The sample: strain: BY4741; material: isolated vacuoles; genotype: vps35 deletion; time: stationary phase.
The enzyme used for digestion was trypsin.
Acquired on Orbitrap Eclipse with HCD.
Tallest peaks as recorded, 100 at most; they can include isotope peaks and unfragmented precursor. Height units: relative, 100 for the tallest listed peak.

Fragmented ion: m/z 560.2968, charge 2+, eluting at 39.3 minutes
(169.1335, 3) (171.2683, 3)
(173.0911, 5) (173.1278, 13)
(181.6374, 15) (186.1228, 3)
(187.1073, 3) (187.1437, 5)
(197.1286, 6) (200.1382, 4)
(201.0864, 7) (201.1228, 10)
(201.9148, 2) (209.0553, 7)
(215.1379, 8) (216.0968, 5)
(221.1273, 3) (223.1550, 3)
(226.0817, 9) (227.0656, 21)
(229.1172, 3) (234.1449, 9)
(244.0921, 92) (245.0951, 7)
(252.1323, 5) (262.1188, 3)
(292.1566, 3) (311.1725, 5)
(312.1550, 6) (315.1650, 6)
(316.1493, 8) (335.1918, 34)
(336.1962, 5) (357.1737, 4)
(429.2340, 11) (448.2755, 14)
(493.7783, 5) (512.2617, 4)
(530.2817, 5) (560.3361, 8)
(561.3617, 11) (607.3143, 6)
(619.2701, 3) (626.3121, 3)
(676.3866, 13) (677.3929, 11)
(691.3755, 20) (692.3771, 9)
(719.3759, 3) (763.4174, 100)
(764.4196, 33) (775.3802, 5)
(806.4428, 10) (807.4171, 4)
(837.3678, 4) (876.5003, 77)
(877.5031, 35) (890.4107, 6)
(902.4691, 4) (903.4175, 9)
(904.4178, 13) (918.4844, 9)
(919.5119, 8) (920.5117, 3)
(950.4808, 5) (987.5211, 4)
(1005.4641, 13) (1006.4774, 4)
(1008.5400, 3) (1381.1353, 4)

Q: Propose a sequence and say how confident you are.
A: DQISDLITSK (near certain, 99%)

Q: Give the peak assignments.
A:
mz,ion
173.1278,internal-IS-CO
187.1437,internal-IT-CO
197.1286,internal-IT-H2O
201.1228,internal-IS
215.1379,internal-IT
216.0968,a2
226.0817,b2-H2O
227.0656,b2-NH3
229.1172,internal-DL
234.1449,y2
244.0921,b2
245.0951,b2 iso1
316.1493,internal-ISD
335.1918,y3
336.1962,y3 iso1
357.1737,b3
429.2340,internal-ISDL
448.2755,y4
493.7783,y9-H2O++
676.3866,y6
677.3929,y6 iso1
763.4174,y7
764.4196,y7 iso1
876.5003,y8
877.5031,y8 iso1